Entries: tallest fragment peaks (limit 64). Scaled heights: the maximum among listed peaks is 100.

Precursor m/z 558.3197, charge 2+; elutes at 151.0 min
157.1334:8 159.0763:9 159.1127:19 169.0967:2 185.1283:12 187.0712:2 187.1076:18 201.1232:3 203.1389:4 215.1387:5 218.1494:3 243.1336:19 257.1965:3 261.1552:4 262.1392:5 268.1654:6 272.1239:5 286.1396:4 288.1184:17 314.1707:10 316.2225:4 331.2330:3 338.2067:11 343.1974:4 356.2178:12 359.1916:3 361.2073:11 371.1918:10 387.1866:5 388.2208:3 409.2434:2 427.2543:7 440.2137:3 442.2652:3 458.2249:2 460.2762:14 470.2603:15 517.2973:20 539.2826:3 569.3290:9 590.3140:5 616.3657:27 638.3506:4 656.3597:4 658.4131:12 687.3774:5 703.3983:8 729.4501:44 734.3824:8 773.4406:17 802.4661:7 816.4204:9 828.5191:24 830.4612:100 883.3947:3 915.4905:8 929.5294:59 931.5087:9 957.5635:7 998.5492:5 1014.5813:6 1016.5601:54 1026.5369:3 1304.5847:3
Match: TGEVLVGEIAK
Estimated probability: 99%
Close rivals: -
Precursor mass error: +1.3 ppm
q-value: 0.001
Order not fixed by the main ion series: A10-K11
What each peak is:
m/z 729.4501: y7
m/z 616.3657: y6
m/z 828.5191: y8
m/z 517.2973: y5
m/z 288.1184: b3
m/z 460.2762: y4
m/z 314.1707: internal EIA
m/z 371.1918: internal GEIA
m/z 159.0763: b2
m/z 957.5635: y9
m/z 1014.5813: y10
m/z 387.1866: b4
m/z 638.3506: b7-H2O
m/z 656.3597: b7
m/z 286.1396: internal GEV
m/z 201.1232: y2-NH3
m/z 442.2652: y4-H2O
m/z 331.2330: y3
m/z 359.1916: a4
m/z 218.1494: y2
Another precursor seems to contribute: VSVGDVVVVDK/2 at m/z 558.32, with b2 187.1076, y2 262.1392, b4 343.1974, y3 361.2073, b5 458.2249, y6 658.4131, y7 773.4406, y8 830.4612, y9 929.5294, y10 1016.5601

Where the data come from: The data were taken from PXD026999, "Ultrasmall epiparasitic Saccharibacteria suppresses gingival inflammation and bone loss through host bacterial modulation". Source species: Schaalia odontolytica. Sample conditions: material: cell wall; medium: brain heart infusion (BHI) broth; time: 24 h growth; extract: mutanolysin-released cell wall proteins. Enzymatic digestion was performed using trypsin. Mass spectrometer used: Orbitrap Fusion.